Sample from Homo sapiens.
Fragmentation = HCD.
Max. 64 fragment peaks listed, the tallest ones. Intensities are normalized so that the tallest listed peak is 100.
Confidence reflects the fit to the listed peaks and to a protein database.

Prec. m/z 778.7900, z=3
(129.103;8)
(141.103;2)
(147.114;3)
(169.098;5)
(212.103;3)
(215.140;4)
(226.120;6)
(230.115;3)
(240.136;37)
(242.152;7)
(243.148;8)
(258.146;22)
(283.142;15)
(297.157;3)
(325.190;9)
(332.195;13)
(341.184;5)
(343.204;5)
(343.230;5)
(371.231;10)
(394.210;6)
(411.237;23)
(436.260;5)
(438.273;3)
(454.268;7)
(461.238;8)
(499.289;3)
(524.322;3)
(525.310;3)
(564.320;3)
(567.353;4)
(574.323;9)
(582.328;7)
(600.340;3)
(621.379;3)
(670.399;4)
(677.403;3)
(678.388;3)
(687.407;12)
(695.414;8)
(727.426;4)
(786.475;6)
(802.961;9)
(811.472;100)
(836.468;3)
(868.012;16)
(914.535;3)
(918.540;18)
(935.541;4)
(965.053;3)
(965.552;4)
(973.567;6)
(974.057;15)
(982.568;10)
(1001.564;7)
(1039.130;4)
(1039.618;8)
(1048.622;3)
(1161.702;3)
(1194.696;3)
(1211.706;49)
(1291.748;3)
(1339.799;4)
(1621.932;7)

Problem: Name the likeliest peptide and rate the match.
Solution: GSILQTIPANKPLSQVLLEGQK [99%]

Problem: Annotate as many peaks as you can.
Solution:
y1-H2O	129.103
internal PA-CO	141.103
y1	147.114
internal PA	169.098
internal QT-H2O	212.103
internal TI	215.140
internal QT	230.115
b3-H2O	240.136
internal LQ	242.152
internal NK	243.148
b3	258.146
internal PAN	283.142
y3	332.195
b4	371.231
internal PANK	411.237
y4	461.238
b5	499.289
y5	574.323
b6-H2O	582.328
b6	600.340
internal PANKPL	621.379
y12++	670.399
y6	687.407
b7-H2O	695.414
y13++	727.426
y7	786.475
y15-NH3++	802.961
y15++	811.472
y16++	868.012
y8	914.535
y17++	918.540
y18-H2O++	973.567
y18-NH3++	974.057
y18++	982.568
y9	1001.564
y11	1211.706
y12	1339.799
y15	1621.932

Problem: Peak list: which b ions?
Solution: b3, b4, b5 and b6.

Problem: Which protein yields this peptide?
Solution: E3 ubiquitin-protein ligase CBL-C (CBLC, Q9ULV8), residues 282 to 303.